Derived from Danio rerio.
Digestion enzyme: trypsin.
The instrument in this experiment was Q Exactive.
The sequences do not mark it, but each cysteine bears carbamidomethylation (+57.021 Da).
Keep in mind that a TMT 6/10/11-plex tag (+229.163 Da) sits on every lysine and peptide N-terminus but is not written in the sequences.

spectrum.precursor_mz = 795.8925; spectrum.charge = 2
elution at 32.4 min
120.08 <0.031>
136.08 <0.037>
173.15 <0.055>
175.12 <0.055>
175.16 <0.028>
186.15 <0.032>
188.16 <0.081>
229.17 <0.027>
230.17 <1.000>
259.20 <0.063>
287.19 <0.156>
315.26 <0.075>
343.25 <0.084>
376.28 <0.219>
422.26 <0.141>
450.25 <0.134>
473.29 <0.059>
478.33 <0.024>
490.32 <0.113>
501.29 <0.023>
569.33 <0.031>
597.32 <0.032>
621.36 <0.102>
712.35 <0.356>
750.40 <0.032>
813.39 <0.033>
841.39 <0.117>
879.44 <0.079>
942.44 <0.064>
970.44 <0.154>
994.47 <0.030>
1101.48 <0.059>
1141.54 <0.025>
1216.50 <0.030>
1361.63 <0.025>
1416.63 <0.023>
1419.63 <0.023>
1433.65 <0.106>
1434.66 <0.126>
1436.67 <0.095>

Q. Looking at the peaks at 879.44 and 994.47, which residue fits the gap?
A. They sit 115.03 apart, and that matches aspartate (D) (residue mass 115.03).

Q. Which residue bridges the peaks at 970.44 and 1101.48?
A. Gap: 131.04 | Match: methionine (M) | Residue mass: 131.04

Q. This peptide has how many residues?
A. 9 residues.

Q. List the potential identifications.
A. GYFDEEMNK, confident

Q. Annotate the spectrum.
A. 120.08 -> F immonium; 136.08 -> Y immonium; 230.17 -> intact tag; 259.20 -> a1; 287.19 -> b1; 376.28 -> y1; 422.26 -> a2; 450.25 -> b2; 473.29 -> y2-NH3; 490.32 -> y2; 569.33 -> a3; 597.32 -> b3; 621.36 -> y3; 712.35 -> b4; 750.40 -> y4; 813.39 -> a5; 841.39 -> b5; 879.44 -> y5; 942.44 -> a6; 970.44 -> b6; 994.47 -> y6; 1101.48 -> b7; 1141.54 -> y7

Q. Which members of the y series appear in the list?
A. y1, y2, y3, y4, y5, y6 and y7.

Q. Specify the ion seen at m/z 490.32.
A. Ion y2 is the peak at m/z 490.32: the last 2 residues (NK), charge 1+.